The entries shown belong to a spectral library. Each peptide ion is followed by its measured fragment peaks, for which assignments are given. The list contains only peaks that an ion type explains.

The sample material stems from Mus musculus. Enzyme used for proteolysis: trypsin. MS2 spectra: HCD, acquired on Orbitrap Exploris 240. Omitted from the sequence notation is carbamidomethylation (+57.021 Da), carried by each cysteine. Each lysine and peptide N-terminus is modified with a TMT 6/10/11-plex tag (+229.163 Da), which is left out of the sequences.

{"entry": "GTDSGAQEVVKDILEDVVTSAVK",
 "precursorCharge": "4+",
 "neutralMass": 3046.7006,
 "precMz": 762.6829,
 "masses": [201.123, 230.169, 243.134, 258.108, 358.161, 376.275, 473.291, 475.343, 503.267, 546.380, 572.360, 590.299, 633.412, 647.319, 671.431, 685.444, 690.364, 699.459, 718.356, 734.460, 765.929, 823.442, 823.944, 833.527, 846.417, 879.982, 936.527, 975.457, 1001.045, 1001.552, 1058.561, 1074.528, 1075.526, 1108.093],
 "heights": [14, 39, 9, 13, 14, 78, 18, 95, 22, 56, 15, 7, 66, 31, 6, 14, 7, 12, 50, 67, 39, 56, 64, 29, 18, 36, 12, 26, 6, 12, 100, 10, 10, 17],
 "ann": ["int. VT", "whole tag", "int. LE", "int. QE", "int. LED", "y1", "int. KD", "y2", "b3", "y3", "int. VKD", "b4", "y4", "b5", "int. VVKD", "int. EVVK", "a6", "int. KDIL", "b6", "y5", "b11++", "b12++", "b12++ iso1", "y6", "b7", "b13++", "b14++", "b8", "b15++", "b15++ iso1", "b16++", "b9", "b9 iso1", "b17++"]}
Certainty: almost certain, 99%

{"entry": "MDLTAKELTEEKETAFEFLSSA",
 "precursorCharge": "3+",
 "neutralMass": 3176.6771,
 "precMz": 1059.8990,
 "masses": [120.081, 177.087, 230.170, 264.119, 361.210, 476.237, 559.835, 589.321, 624.357, 680.899, 690.369, 731.422, 795.943, 860.465, 1103.614, 1154.141, 1189.660, 1263.191, 1327.712, 1401.247],
 "heights": [51, 43, 100, 23, 22, 90, 26, 22, 60, 43, 22, 23, 34, 26, 28, 27, 32, 35, 92, 36],
 "ann": ["Imm-F", "y2", "whole tag", "y3", "b1", "b2", "b6++", "b3", "b7++", "b8++", "b4", "b9++", "b10++", "b11++", "b13++", "b14++", "b15++", "b16++", "b17++", "b18++"]}
Certainty: almost certain, 99%

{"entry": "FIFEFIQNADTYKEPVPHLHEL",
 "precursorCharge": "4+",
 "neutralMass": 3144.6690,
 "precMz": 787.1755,
 "masses": [110.071, 120.081, 136.075, 207.124, 230.170, 235.118, 242.149, 243.108, 243.133, 251.150, 267.108, 277.118, 348.202, 349.243, 377.238, 380.192, 398.203, 462.326, 485.261, 487.307, 490.322, 511.286, 614.303, 637.390, 648.343, 650.370, 727.384, 738.438, 745.397, 751.418, 766.432, 846.467, 885.505, 895.485, 903.982, 913.501, 941.518, 996.521, 997.023, 1026.584],
 "heights": [14, 91, 3, 7, 14, 16, 3, 4, 3, 10, 11, 3, 4, 3, 12, 6, 25, 3, 5, 3, 26, 7, 6, 26, 4, 3, 3, 10, 30, 4, 100, 5, 13, 3, 4, 67, 7, 5, 7, 14],
 "ann": ["Imm-H", "Imm-F", "Imm-Y", "int. PH-CO", "whole tag", "int. PH", "int. IQ", "int. QN", "y2-H2O", "int. HL", "int. HE", "int. FE", "int. PHL", "a1", "b1", "y3-H2O", "y3", "a2", "int. PHLH", "int. KE", "b2", "y4", "int. PHLHE", "b3", "y5", "int. YKE", "y6-H2O", "a4", "y6", "int. TYKE", "b4", "y12++", "a5", "b5-H2O", "y13++", "b5", "y8", "y15++", "y15++ iso1", "b6"]}
Certainty: almost certain, 99%